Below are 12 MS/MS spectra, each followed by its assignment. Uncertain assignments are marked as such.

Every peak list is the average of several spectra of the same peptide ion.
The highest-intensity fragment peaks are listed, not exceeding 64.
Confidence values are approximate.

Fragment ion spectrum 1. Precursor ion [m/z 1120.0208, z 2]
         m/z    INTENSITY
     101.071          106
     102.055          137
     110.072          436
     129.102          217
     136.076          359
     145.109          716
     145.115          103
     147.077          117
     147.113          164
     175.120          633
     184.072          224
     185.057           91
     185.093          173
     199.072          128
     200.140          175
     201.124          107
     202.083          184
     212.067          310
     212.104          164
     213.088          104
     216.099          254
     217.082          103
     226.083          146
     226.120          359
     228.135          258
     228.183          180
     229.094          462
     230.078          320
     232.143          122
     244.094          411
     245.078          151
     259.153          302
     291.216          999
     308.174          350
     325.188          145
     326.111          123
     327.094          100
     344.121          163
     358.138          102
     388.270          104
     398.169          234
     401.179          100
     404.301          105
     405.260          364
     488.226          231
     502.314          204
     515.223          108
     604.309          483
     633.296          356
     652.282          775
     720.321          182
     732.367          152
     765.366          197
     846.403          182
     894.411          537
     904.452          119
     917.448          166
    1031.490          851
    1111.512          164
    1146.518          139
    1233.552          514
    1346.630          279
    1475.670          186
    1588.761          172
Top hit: [+144.1021]-YGNGDIEISDNANVTNNER, 99%
Identified fragments: 102.055 is imm E, 136.076 is imm Y, 145.109 is whole tag, 175.120 is y1, 229.094 is internal GNG, 308.174 is b1, 344.121 is internal GNGD, 358.138 is internal NNE, 401.179 is y3-NH3, 515.223 is y4-NH3, 633.296 is y5, 732.367 is y6, 846.403 is y7, 917.448 is y8, 1031.490 is y9, 1111.512 is p-NH3^2+, 1146.518 is y10, 1233.552 is y11, 1346.630 is y12, 1475.670 is y13, 1588.761 is y14

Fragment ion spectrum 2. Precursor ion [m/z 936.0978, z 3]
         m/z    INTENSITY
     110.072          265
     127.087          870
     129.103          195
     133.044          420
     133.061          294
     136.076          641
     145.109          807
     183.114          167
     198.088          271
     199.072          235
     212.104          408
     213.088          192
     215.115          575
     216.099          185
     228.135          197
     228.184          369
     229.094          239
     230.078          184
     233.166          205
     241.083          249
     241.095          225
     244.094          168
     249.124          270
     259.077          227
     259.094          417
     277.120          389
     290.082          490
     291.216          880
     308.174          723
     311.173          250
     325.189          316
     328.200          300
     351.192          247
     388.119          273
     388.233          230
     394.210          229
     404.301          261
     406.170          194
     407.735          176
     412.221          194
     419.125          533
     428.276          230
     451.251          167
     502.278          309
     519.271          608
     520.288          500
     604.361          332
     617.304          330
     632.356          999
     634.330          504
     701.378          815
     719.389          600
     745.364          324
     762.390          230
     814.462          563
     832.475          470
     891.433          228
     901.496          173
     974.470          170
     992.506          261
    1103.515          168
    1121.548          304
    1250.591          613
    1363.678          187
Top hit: [+144.1021]-YPNLSLC[+57.0215]EELFEEM[+15.9949]EQNK[+144.1021]DN, 99%
Identified fragments: 133.044 is imm C(cam), 133.061 is y1, 136.076 is imm Y, 145.109 is whole tag, 212.104 is internal PN, 228.135 is internal NL, 230.078 is y2-H2O, 241.083 is internal EE-H2O, 249.124 is internal FE-CO, 259.094 is internal EE, 277.120 is internal FE, 290.082 is internal C[+57.0215]E, 308.174 is b1, 325.189 is internal PNL, 388.233 is internal K[+144.1021]D, 406.170 is internal FEE, 412.221 is internal PNLS, 419.125 is internal C[+57.0215]EE, 502.278 is y3-H2O, 519.271 is b3, 520.288 is y3, 604.361 is a4, 617.304 is y4-NH3, 632.356 is b4, 634.330 is y4, 701.378 is b5-H2O, 719.389 is b5, 745.364 is y5-NH3, 762.390 is y5, 814.462 is b6-H2O, 832.475 is b6, 891.433 is y6, 974.470 is y7-CH4SO, 992.506 is b7, 1103.515 is y8-CH4SO, 1121.548 is b8, 1250.591 is b9, 1363.678 is b10

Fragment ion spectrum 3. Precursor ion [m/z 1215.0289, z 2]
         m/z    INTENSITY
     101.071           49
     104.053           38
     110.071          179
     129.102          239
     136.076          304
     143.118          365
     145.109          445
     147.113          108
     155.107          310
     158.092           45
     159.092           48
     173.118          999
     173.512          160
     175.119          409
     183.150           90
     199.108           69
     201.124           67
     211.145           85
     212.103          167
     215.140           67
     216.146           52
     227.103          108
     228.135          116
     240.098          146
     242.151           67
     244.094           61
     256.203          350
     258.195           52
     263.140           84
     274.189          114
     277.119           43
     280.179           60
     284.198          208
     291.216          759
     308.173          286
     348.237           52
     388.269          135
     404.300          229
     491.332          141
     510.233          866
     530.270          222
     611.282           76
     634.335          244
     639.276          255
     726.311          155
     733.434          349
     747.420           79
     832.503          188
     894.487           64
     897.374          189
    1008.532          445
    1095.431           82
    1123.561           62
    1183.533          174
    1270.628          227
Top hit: [+144.1021]-YSDESGNM[+15.9949]DFDNFISC[+57.0215]LVR, 99%
Identified fragments: 104.053 is imm M, 136.076 is imm Y, 145.109 is whole tag, 158.092 is y1-NH3, 175.119 is y1, 274.189 is y2, 280.179 is a1, 308.173 is b1, 510.233 is b3, 611.282 is a4, 634.335 is y5, 639.276 is b4, 726.311 is b5, 747.420 is y6, 894.487 is y7, 897.374 is b7, 1008.532 is y8, 1095.431 is b9-CH4SO, 1123.561 is y9, 1270.628 is y10

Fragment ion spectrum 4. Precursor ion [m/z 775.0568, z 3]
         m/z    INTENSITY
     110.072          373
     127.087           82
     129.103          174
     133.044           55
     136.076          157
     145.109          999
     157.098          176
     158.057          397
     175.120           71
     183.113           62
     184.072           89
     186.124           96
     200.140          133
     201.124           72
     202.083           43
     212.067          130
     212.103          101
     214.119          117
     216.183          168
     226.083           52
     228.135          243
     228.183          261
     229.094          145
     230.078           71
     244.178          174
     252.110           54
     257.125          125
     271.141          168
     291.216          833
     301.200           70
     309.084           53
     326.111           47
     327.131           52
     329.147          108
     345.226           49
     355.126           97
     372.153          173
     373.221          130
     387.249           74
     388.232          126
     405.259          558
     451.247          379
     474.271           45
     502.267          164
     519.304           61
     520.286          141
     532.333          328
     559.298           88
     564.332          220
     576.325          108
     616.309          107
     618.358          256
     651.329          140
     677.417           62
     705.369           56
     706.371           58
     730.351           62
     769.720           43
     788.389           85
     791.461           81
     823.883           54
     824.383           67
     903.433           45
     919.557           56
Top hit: [+144.1021]-VEENNENDGDK[+144.1021]NILC[+57.0215]K[+144.1021], 99%
Identified fragments: 133.044 is imm C(cam), 145.109 is whole tag, 216.183 is a1, 244.178 is b1, 291.216 is y1, 345.226 is a2, 373.221 is b2, 451.247 is y2, 474.271 is a3, 502.267 is b3, 532.333 is y6^2+, 559.298 is internal GDK[+144.1021]N, 564.332 is y3, 616.309 is b4, 618.358 is y8^2+, 677.417 is y4, 730.351 is b5, 791.461 is y5, 823.883 is b12^2+, 824.383 is b12^2+ M+1

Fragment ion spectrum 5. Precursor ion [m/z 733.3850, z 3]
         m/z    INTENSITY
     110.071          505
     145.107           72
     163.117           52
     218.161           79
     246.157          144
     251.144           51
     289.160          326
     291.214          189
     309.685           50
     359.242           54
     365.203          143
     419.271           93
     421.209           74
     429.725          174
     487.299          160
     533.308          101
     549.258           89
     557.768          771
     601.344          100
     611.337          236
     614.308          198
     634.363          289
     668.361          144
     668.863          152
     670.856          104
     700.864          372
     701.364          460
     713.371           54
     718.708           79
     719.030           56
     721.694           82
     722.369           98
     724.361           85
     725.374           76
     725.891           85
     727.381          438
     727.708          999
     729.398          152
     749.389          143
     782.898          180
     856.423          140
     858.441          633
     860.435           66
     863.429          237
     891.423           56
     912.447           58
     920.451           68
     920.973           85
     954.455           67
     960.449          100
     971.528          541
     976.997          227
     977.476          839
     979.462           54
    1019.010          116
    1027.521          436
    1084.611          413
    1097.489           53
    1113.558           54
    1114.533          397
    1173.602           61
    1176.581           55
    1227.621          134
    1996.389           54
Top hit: [+144.1021]-TLQNQEIIHNNDTNQK[+144.1021], 99%
Identified fragments: 110.071 is imm H, 145.107 is whole tag, 218.161 is a1, 246.157 is b1, 291.214 is y1, 359.242 is b2, 419.271 is y2, 487.299 is b3, 533.308 is y3, 549.258 is y8-NH3^2+, 557.768 is y8^2+, 601.344 is b4, 611.337 is b9^2+, 614.308 is y9^2+, 634.363 is y4, 668.361 is b10^2+, 668.863 is b10^2+ M+1, 670.856 is y10^2+, 725.374 is b11^2+, 727.381 is p-H2O^3+, 727.708 is p-NH3^3+, 729.398 is b5, 749.389 is y5, 782.898 is b12^2+, 856.423 is y13^2+, 858.441 is b6, 863.429 is y6, 920.451 is y14^2+, 954.455 is b15^2+, 960.449 is y7-NH3, 971.528 is b7, 976.997 is y15^2+, 977.476 is y7, 1084.611 is b8, 1097.489 is y8-NH3, 1114.533 is y8, 1227.621 is y9

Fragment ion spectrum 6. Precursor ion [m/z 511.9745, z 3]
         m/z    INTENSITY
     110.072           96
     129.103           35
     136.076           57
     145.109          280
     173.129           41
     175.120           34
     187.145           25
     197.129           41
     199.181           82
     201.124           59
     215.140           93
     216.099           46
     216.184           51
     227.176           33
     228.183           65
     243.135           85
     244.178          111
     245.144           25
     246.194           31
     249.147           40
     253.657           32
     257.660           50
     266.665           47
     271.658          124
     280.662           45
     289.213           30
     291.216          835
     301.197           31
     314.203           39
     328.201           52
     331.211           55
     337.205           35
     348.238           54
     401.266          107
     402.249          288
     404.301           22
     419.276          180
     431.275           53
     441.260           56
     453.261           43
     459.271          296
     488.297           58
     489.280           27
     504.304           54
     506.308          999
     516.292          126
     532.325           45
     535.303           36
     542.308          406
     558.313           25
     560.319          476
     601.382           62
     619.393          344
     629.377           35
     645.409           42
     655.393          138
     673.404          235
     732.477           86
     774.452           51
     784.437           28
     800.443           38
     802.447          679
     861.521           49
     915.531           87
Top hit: [+144.1021]-VSQTLEILSQK[+144.1021], 99%
Identified fragments: 145.109 is whole tag, 173.129 is internal LS-CO, 187.145 is internal TL-CO, 197.129 is internal TL-H2O, 199.181 is internal IL-CO, 201.124 is internal LS, 215.140 is internal TL, 216.099 is internal SQ, 216.184 is a1, 227.176 is internal IL, 243.135 is internal LE, 244.178 is b1, 245.144 is y3-NH3^2+, 253.657 is y3^2+, 291.216 is y1, 301.197 is y4-H2O^2+, 331.211 is b2, 401.266 is y2-H2O, 402.249 is y2-NH3, 419.276 is y2, 441.260 is b3-H2O, 459.271 is b3, 488.297 is y3-H2O, 489.280 is y3-NH3, 506.308 is y3, 532.325 is a4, 542.308 is b4-H2O, 560.319 is b4, 601.382 is y4-H2O, 619.393 is y4, 645.409 is a5, 655.393 is b5-H2O, 673.404 is b5, 732.477 is y5, 774.452 is a6, 784.437 is b6-H2O, 802.447 is b6, 861.521 is y6, 915.531 is b7

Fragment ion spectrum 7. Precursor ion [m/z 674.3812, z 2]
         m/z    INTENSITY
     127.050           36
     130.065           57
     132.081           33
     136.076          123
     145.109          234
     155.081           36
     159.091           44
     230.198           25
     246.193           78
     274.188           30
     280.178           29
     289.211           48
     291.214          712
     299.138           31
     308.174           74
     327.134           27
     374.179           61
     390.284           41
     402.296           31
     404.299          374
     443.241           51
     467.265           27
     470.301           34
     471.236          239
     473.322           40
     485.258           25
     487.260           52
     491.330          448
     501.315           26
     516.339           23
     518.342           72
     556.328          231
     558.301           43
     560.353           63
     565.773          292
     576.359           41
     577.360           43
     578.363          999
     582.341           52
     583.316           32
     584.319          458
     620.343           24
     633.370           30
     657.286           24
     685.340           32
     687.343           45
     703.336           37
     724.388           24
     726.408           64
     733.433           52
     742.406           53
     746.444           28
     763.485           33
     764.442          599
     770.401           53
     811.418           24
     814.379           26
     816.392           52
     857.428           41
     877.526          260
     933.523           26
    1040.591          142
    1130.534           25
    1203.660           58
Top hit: [+144.1021]-YYLWSSLK[+144.1021], 99%
Identified fragments: 136.076 is imm Y, 145.109 is whole tag, 159.091 is imm W, 274.188 is y1-NH3, 280.178 is a1, 291.214 is y1, 308.174 is b1, 404.299 is y2, 443.241 is a2, 471.236 is b2, 473.322 is y3-H2O, 491.330 is y3, 556.328 is a3, 560.353 is y4-H2O, 578.363 is y4, 584.319 is b3, 742.406 is a4, 764.442 is y5, 770.401 is b4, 857.428 is b5, 877.526 is y6, 1040.591 is y7

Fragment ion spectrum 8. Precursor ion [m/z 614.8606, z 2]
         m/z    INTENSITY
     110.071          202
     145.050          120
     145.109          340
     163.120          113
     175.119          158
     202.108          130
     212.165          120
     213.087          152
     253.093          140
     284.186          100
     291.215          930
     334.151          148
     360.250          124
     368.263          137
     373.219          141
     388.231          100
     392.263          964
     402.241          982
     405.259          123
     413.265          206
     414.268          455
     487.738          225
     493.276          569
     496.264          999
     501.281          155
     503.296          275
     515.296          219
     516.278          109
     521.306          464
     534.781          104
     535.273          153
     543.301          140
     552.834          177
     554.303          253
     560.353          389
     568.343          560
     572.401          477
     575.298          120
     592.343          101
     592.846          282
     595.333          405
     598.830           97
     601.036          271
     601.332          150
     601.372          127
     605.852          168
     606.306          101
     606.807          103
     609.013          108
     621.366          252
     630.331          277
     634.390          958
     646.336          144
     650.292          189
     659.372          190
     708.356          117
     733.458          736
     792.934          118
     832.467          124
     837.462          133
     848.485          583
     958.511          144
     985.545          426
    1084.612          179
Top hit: [+144.1021]-VHDVLETK[+144.1021], 99%
Identified fragments: 110.071 is imm H, 145.109 is whole tag, 253.093 is internal HD, 291.215 is y1, 392.263 is y2, 493.276 is y7^2+, 496.264 is b3, 503.296 is y3-H2O, 521.306 is y3, 595.333 is b4, 605.852 is p-H2O^2+, 634.390 is y4, 733.458 is y5, 837.462 is b6, 848.485 is y6, 985.545 is y7

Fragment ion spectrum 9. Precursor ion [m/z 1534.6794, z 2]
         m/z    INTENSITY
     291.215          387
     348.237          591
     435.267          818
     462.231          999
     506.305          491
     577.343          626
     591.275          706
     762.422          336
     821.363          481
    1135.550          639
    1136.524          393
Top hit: [+144.1021]-TTDETENNNVENNEANGDSNANAASGK[+144.1021], 90%
Identified fragments: 291.215 is y1, 348.237 is y2, 435.267 is y3, 462.231 is b3, 506.305 is y4, 577.343 is y5, 591.275 is b4, 762.422 is y7, 821.363 is b6, 1135.550 is y11

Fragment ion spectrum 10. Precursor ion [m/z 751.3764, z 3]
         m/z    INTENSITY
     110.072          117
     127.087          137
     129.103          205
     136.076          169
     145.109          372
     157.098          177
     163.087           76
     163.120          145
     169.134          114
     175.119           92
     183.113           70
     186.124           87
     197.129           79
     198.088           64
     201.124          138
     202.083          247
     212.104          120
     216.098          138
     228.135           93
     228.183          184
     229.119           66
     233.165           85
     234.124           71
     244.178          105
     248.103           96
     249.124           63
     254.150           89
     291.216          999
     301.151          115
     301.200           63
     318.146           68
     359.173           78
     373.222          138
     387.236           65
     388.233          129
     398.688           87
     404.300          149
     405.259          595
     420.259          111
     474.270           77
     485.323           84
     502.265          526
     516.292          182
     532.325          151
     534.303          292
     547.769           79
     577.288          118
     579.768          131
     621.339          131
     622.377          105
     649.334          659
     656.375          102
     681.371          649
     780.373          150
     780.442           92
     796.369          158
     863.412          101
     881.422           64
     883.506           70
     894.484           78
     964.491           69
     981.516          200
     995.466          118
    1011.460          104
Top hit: [+144.1021]-VEEFM[+15.9949]TNFISNVFENK[+144.1021], 99%
Identified fragments: 145.109 is whole tag, 183.113 is internal IS-H2O, 198.088 is internal TN-H2O, 201.124 is internal IS, 202.083 is internal SN, 216.098 is internal TN, 244.178 is b1, 291.216 is y1, 301.151 is internal SNV, 373.222 is b2, 388.233 is y2-NH3, 405.259 is y2, 474.270 is a3, 502.265 is b3, 516.292 is y3-H2O, 534.303 is y3, 621.339 is y9^2+, 649.334 is b4, 681.371 is y4, 780.442 is y5, 796.369 is b5, 894.484 is y6, 964.491 is y7-NH3, 981.516 is y7, 1011.460 is b7

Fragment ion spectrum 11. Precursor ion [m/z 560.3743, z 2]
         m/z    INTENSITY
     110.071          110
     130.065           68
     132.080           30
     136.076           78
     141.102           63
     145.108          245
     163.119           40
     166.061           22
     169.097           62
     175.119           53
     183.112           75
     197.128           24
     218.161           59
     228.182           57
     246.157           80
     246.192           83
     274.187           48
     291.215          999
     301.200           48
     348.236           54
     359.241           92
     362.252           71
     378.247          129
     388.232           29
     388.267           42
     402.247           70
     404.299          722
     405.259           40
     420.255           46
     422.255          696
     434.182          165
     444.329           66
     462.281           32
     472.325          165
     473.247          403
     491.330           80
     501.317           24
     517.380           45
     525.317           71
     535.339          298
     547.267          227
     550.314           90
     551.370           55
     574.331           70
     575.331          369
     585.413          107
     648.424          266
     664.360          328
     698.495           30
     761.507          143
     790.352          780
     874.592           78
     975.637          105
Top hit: [+144.1021]-TLIIIMK[+144.1021], 70%; else [+144.1021]-TILLLMK[+144.1021], 25%
Identified fragments, assuming the first: 145.108 is whole tag, 218.161 is a1, 246.157 is b1, 274.187 is y1-NH3, 291.215 is y1, 359.241 is b2, 422.255 is y2, 444.329 is a3, 472.325 is b3, 535.339 is y3, 551.370 is p-H2O^2+, 585.413 is b4, 648.424 is y4, 698.495 is b5, 761.507 is y5, 874.592 is y6

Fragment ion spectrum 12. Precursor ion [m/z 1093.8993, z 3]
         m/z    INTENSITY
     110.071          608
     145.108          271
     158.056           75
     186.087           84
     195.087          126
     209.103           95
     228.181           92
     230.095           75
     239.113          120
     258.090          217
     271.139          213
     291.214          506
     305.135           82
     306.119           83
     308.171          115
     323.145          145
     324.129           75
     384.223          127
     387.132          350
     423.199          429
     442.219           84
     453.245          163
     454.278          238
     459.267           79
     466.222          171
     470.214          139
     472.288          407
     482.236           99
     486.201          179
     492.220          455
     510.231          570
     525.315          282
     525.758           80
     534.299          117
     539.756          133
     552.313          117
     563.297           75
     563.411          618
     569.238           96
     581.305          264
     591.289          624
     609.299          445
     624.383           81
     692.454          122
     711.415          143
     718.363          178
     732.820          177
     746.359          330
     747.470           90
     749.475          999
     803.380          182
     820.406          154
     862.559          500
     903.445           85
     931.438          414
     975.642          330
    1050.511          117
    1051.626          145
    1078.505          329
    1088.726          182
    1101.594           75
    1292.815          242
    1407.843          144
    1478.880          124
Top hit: [+144.1021]-YDSVHGQFPC[+57.0215]EVTHADGFLLIGEK[+144.1021]K[+144.1021], 99%
Identified fragments: 110.071 is imm H, 145.108 is whole tag, 186.087 is internal GQ, 195.087 is internal HG, 209.103 is internal HA, 230.095 is internal PC[+57.0215]-CO, 239.113 is internal TH, 258.090 is internal PC[+57.0215], 291.214 is y1, 308.171 is b1, 323.145 is internal HGQ, 324.129 is internal HAD, 387.132 is internal PC[+57.0215]E, 423.199 is b2, 459.267 is internal GEK[+144.1021], 466.222 is b7^2+, 470.214 is internal HGQF, 482.236 is a3, 486.201 is internal PC[+57.0215]EV, 492.220 is b3-H2O, 510.231 is b3, 539.756 is b8^2+, 563.411 is y2, 581.305 is a4, 591.289 is b4-H2O, 609.299 is b4, 692.454 is y3, 718.363 is a5, 732.820 is b11^2+, 746.359 is b5, 749.475 is y4, 803.380 is b6, 862.559 is y5, 903.445 is a7, 931.438 is b7, 975.642 is y6, 1050.511 is a8, 1078.505 is b8, 1088.726 is y7, 1101.594 is y17^2+, 1292.815 is y9, 1407.843 is y10, 1478.880 is y11

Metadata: Sampled organism(s): Plasmodium falciparum. Note that fragmentation was by HCD.